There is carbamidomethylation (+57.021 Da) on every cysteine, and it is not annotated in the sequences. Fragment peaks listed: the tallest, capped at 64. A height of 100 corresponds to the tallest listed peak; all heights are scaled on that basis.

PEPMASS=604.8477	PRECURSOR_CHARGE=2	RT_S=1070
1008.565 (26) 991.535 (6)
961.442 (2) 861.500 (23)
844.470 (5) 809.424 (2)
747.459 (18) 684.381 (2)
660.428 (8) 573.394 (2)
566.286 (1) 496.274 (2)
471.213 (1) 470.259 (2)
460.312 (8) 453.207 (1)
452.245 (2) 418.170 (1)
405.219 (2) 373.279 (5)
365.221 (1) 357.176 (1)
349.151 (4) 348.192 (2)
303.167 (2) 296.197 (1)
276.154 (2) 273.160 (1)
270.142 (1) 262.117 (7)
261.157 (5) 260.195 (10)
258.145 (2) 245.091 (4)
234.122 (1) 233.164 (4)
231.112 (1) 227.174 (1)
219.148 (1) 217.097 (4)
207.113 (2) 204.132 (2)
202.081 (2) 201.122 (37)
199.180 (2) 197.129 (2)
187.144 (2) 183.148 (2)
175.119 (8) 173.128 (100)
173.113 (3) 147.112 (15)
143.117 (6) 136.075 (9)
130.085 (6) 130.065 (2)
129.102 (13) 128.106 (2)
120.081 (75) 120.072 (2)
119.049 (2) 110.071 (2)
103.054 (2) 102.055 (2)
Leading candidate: SLFNSSLSILK
Assignment confidence: very high
Chemical formula: C55H93N13O17 | Calculated monoisotopic mass: 1207.6812 Da | Precursor mass error: -0.3 ppm | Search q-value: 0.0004 | Protein match: BRCT domain-containing protein (DDB_G0292714, Q54D26) | Protein's organism: Dictyostelium discoideum | Observed mass: 1207.681 Da
Ion assignments: 120.08 (imm(F)), 129.10 (y1-H2O), 130.09 (y1-NH3), 147.11 (y1), 173.13 (a2), 199.18 (int. IL-CO), 201.12 (b2), 202.08 (int. NS), 227.17 (int. IL), 233.16 (int. LF-CO), 234.12 (int. FN-CO), 260.20 (y2), 261.16 (int. LF), 262.12 (int. FN), 348.19 (b3), 349.15 (int. FNS), 373.28 (y3), 460.31 (y4), 496.27 (y9-NH3²⁺), 573.39 (y5), 660.43 (y6), 747.46 (y7), 844.47 (y8-NH3), 861.50 (y8), 991.54 (y9-NH3), 1008.57 (y9)

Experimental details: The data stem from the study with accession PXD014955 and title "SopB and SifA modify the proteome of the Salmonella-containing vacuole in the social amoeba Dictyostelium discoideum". Species listed for the study: Dictyostelium discoideum and Salmonella enterica subsp. enterica serovar Typhimurium str. 14028S. Conditions of this sample: fraction: gel slice 3. The protease here was trypsin. These are HCD spectra acquired on Q Exactive.